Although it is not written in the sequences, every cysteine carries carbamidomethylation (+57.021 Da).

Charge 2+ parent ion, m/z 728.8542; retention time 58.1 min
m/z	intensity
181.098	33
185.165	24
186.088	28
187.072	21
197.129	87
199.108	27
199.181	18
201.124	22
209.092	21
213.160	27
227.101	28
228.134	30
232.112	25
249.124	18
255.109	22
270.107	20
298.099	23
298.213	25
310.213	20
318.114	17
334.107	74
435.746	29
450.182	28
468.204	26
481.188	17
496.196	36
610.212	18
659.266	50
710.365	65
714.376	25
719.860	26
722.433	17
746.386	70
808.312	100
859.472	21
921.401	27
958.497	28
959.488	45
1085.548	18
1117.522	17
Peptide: EPIPVIPTCHYM [confident, 99%]
Molecular formula: C66H101N15O18S2
Monoisotopic mass: 1455.6890 Da
Error: +3.3 ppm
Bonds covered: 6 of 11
Precursor neutral mass: 1455.694 Da
Peptide ends: one end was not made by the enzyme
Fragment ions:
181.098	33	none
185.165	24	none
186.088	28	none
187.072	21	none
197.129	87	none
199.108	27	a2
199.181	18	none
201.124	22	none
209.092	21	b2-H2O
213.160	27	none
227.101	28	b2
228.134	30	none
232.112	25	none
249.124	18	none
255.109	22	none
270.107	20	none
298.099	23	none
298.213	25	none
310.213	20	internal IPV
318.114	17	none
334.107	74	none
435.746	29	none
450.182	28	y3
468.204	26	none
481.188	17	none
496.196	36	internal PTCH
610.212	18	y4
659.266	50	internal PTCHY
710.365	65	none
714.376	25	none
719.860	26	none
722.433	17	none
746.386	70	none
808.312	100	y6
859.472	21	none
921.401	27	y7
958.497	28	none
959.488	45	none
1085.548	18	none
1117.522	17	y9

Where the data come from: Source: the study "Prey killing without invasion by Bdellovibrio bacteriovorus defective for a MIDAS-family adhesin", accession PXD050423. Sample details: organism: Escherichia coli prey with Bdellovibrio bacteriovorus predator; strain: B. bacteriovorus HD100 Δbd0875 on E. coli S17-1; material: empty bdelloplasts enriched by Percoll gradient; genotype: predator deletion of bd0875 (MIDAS adhesin). Digestion: trypsin. MS instrument: Q Exactive | fragmentation: HCD.